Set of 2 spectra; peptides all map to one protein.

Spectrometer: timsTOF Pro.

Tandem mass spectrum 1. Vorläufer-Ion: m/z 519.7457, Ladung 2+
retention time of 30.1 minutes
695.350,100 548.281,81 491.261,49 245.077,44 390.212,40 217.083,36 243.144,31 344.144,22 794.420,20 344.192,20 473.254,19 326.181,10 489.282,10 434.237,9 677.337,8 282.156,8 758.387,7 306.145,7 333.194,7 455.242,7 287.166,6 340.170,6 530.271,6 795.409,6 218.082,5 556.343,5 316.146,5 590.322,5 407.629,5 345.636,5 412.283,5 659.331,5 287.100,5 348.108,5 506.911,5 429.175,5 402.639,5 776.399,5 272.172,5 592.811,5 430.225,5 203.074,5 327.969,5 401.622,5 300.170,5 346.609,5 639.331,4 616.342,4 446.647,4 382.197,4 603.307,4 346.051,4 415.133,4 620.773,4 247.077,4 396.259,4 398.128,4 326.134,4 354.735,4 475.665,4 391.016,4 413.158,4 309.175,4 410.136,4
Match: DEVFGGKTW
Est. probability: 0.99
What each peak is:
217.08	a2+
243.14	internal-GGK
245.08	b2+
306.15	y2+
316.15	a3+
326.13	b3-H2O+
344.14	b3+
344.19	internal-GGKT
390.21	internal-FGGK
434.24	y3+
473.25	y4-H2O+
491.26	y4+
530.27	y5-H2O+
548.28	y5+
677.34	y6-H2O+
695.35	y6+
776.40	y7-H2O+
794.42	y7+

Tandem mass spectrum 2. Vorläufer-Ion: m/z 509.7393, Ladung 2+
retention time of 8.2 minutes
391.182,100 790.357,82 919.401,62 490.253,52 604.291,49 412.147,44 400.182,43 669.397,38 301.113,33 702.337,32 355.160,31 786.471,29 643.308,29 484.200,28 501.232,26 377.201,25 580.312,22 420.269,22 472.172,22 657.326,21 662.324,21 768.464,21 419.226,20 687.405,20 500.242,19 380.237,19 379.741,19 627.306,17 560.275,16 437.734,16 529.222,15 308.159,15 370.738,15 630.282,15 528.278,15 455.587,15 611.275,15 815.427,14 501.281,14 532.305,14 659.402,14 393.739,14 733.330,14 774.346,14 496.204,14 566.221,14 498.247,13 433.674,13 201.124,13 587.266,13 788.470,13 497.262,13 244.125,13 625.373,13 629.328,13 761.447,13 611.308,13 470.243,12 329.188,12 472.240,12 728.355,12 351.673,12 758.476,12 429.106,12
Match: VEGENVKDE
Est. probability: 0.99
What each peak is:
201.12	a2+
301.11	internal-GEN
391.18	y3+
400.18	internal-GENV
472.24	y4-H2O+
490.25	y4+
501.23	p-NH3++
529.22	b5+
587.27	y5-NH3+
604.29	y5+
611.28	b6-NH3+
733.33	y6+
790.36	y7+
919.40	y8+

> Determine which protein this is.
Late embryogenesis abundant protein At3g53040-like (LOC101494467, A0A1S2Y0W2, Cicer arietinum).

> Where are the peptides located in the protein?
VEGENVKDE (216-224), DEVFGGKTW (223-231).

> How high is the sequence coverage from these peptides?
Covered: 16 of 285 residues = 6%.